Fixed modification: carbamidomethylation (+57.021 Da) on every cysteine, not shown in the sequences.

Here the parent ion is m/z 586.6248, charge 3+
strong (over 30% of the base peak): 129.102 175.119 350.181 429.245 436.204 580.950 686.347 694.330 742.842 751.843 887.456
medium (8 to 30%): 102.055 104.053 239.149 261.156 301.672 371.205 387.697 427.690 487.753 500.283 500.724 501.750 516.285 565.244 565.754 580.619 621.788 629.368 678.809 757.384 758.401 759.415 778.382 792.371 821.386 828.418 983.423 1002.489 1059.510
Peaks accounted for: 175.119 is y1; 516.285 is y4; 629.368 is y5; 758.401 is y6; 887.456 is y7; 1002.489 is y8; 501.750 is y8^2+; 1059.510 is y9; 694.330 is y12^2+; 751.843 is y13^2+; 371.205 is b3; 350.181 is b6^2+; 436.204 is b8^2+; 500.724 is b9^2+; 565.244 is b10^2+; 621.788 is b11^2+; 678.809 is b12^2+; 742.842 is b13^2+; 792.371 is b14^2+; 821.386 is y14-NH3^2+; 239.149 is b2-NH3; 427.690 is b8-NH3^2+; 983.423 is b9-NH3; 580.619 is precursor-H2O^3+; 580.950 is precursor-NH3^3+; 102.055 is imm E
Proposed peptides:
  VRDGRDGDEELNQVR (confidence 99%)
Modifications: none
Intensity explained: 69%
Bond coverage: 11 of 14
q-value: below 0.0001
Neutral mass: 1756.853 Da
Order not fixed by the main ion series: V1-R2, G4-D6
Probable co-eluting peptide: KAEKVDMEAAGEAPANK, 3+, precursor 586.96. Ions: 261.156 is y2; 429.245 is y4; 500.283 is y5; 686.347 is y7; 757.384 is y8; 828.418 is y9

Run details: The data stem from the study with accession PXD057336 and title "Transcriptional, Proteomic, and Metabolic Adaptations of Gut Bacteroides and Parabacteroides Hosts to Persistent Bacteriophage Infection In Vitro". Proteins were digested with trypsin. Fragmentation: HCD; instrument: Orbitrap Exploris 480.